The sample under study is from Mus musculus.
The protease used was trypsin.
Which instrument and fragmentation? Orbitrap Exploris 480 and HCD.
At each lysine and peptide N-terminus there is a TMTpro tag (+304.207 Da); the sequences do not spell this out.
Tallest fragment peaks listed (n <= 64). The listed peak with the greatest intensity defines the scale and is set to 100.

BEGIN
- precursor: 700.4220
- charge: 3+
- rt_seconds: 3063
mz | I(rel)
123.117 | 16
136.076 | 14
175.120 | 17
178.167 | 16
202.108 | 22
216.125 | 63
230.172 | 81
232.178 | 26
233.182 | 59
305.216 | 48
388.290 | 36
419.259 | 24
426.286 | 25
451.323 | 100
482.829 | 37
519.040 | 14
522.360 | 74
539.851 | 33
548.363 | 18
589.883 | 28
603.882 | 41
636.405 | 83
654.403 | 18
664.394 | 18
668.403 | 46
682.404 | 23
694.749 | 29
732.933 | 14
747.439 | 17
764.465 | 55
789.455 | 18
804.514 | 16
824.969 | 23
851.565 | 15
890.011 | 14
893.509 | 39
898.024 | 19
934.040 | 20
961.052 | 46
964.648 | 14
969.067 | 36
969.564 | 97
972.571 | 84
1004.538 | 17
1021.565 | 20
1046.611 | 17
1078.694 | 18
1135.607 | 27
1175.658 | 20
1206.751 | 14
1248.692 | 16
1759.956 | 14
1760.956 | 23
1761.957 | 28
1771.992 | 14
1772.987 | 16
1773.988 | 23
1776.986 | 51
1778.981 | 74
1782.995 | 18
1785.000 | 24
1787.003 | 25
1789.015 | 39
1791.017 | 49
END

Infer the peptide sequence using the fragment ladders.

Precursor m/z 700.4220, charge 3+, neutral mass 2098.244 Da.

The y series is read from the C-terminus and starts from water plus a proton (19.018):
y1 451.323: +432.305 = K(+304.21)
y2 522.360: +71.037 = A
y3 636.405: +114.045 = N
y4 764.465: +128.060 = Q
y5 893.509: +129.044 = E
y6 1021.565: +128.056 = Q
y7 1135.607: +114.042 = N
y8 1248.692: +113.085 = L/I
What is left from the last y ion to MH+: 850.56 = maybe K(+304.21) + N, after taking off the terminal +304.21; order not shown

b series, N-terminal residue first, counted from a proton (1.007):
b1 419.259: +418.252 = N with the terminal +304.21
b2 851.565: +432.306 = K(+304.21)
b3 964.648: +113.083 = L/I
b4 1078.694: +114.046 = N
b5 1206.751: +128.057 = Q

The assignment is NKLNQEQNAK, and calculation gives its mass as 2098.232 Da. The ladders do not distinguish L from I.

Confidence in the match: firm, 99%
Fragment matches:
cleaved tag	305.22
b1	419.26
b2(2+)	426.29
y1	451.32
b3(2+)	482.83
y2	522.36
b4(2+)	539.85
b5(2+)	603.88
y3	636.41
b6(2+)	668.40
parent-NH3(3+)	694.75
y4-NH3	747.44
y4	764.47
b8(2+)	789.46
b9(2+)	824.97
b2	851.57
y5	893.51
b3	964.65
y6-NH3	1004.54
y6	1021.57
b4	1078.69
y7	1135.61
b5	1206.75
y8	1248.69